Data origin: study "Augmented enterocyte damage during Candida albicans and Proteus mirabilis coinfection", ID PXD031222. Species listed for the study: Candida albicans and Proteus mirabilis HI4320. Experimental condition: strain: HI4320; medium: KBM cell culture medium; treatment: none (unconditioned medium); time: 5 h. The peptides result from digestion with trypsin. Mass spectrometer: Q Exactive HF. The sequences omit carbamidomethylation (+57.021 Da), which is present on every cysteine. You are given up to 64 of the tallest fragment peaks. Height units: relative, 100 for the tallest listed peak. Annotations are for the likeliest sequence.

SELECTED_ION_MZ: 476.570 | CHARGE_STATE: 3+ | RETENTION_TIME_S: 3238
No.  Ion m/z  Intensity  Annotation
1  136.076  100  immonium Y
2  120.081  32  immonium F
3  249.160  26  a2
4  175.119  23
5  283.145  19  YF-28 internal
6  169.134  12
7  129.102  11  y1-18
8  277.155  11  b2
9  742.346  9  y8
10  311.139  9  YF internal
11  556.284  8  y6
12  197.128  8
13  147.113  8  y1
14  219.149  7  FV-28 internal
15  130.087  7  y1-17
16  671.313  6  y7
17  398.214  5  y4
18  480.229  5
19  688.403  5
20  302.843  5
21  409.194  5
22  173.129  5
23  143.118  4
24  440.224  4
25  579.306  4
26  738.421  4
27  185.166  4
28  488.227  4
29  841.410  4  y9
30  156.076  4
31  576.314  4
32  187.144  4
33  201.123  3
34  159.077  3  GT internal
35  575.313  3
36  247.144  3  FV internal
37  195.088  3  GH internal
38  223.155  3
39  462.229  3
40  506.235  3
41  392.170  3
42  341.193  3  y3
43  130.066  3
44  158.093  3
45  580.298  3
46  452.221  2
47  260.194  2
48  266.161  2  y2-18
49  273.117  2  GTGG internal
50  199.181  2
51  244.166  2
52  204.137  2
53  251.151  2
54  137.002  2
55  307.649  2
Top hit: YLYFVADGTGGHK (near certain)
Mods: none | Calculated monoisotopic mass: 1426.6881 Da | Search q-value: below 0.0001 | Protein: Endolytic murein transglycosylase (mltG, B4ETD3) | Protein's organism: Proteus mirabilis | Observed mass: 1426.688 Da | Order not shown by the fragments: Y1-L2, Y3-F4, G8-T9, G11-H12
Probably co-isolated: RHDAVLASGGLHIIGTER (4+), giving 175.119 y1, 409.194 b3, 462.229 y4, 480.229 b4, 575.313 y5, 688.403 y6